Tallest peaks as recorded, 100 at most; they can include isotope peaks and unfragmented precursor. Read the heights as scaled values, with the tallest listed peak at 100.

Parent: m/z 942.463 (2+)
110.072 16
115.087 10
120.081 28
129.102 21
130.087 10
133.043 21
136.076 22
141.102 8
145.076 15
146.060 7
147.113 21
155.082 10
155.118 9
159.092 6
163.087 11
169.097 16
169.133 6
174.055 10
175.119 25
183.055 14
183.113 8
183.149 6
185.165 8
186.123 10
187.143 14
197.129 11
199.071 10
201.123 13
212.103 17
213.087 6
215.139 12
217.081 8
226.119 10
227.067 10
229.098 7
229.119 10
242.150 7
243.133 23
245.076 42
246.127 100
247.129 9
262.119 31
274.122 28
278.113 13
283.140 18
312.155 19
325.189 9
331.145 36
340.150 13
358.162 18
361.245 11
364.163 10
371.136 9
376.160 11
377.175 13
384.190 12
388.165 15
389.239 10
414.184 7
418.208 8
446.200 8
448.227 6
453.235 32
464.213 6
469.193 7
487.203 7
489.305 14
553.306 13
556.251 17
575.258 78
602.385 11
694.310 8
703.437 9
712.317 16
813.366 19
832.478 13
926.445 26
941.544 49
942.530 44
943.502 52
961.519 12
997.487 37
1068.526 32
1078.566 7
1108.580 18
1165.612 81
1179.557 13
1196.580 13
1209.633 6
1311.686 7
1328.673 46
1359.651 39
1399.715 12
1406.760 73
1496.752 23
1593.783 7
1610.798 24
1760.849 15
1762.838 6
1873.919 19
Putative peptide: C(+57.02)LGGPAYGFEETLQTIK (confident, 99%)
Elemental formula: C84H130N20O27S; Share of listed intensity explained: 36%; Observed mass: 1882.911 Da; Order not fixed by the main ion series: C1-L2, T15-I16
Explained peaks:
120.08  imm(F)
129.10  y1-H2O
130.09  y1-NH3
133.04  a1
136.08  imm(Y)
147.11  y1
212.10  internal GGP
226.12  internal GPA
246.13  a2
247.13  a2 M+1
274.12  b2
283.14  internal GGPA
325.19  internal LGGP
331.15  b3
361.25  y3
388.17  b4
489.31  y4
556.25  b6
602.39  y5
703.44  y6
832.48  y7
961.52  y8
1108.58  y9
1165.61  y10
1328.67  y11
1399.72  y12
1496.75  y13
1593.78  y15-NH3
1610.80  y15

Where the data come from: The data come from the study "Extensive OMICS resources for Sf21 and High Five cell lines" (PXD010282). Organisms in this study: Spodoptera frugiperda and Trichoplusia ni. Conditions of this sample: strain: Sf21; material: cells; extract: tryptic peptides, high pH reversed-phase prefractionated; method: MaxQuant Andromeda peak list, HCD FTMS. Peptides were generated by digestion with trypsin. Fragment m/z values are singly charged equivalents where a charge could be assigned, and as recorded otherwise.